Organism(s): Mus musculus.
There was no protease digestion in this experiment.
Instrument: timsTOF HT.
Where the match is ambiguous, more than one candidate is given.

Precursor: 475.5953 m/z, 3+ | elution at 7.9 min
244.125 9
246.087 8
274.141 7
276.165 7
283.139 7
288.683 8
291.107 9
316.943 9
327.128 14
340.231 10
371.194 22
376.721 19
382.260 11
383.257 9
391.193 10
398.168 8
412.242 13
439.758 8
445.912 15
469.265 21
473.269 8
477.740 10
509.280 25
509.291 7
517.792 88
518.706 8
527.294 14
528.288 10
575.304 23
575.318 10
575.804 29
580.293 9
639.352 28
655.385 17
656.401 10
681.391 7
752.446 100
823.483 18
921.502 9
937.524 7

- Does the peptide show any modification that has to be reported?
  No modification to report.

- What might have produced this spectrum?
  FKDPNAPKRPPSA, probability 99%

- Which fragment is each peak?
  274.141 -> y3, 283.139 -> int PNA, 327.128 -> int DPN, 371.194 -> y4, 376.721 -> y7^2, 391.193 -> b3, 398.168 -> int DPNA, 412.242 -> y8^2, 469.265 -> y9^2, 509.280 -> y5-H2O, 517.792 -> y10^2, 527.294 -> y5, 575.304 -> y11^2, 575.804 -> y11^2 iso1, 639.352 -> y12^2, 655.385 -> y6, 752.446 -> y7, 823.483 -> y8, 937.524 -> y9

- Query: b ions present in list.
  b3.

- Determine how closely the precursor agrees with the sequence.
  +4.8 ppm, based on a calculated m/z of 475.5930.

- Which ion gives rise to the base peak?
  m/z 752.446: y7, the last 7 residues (PKRPPSA), charge 1+.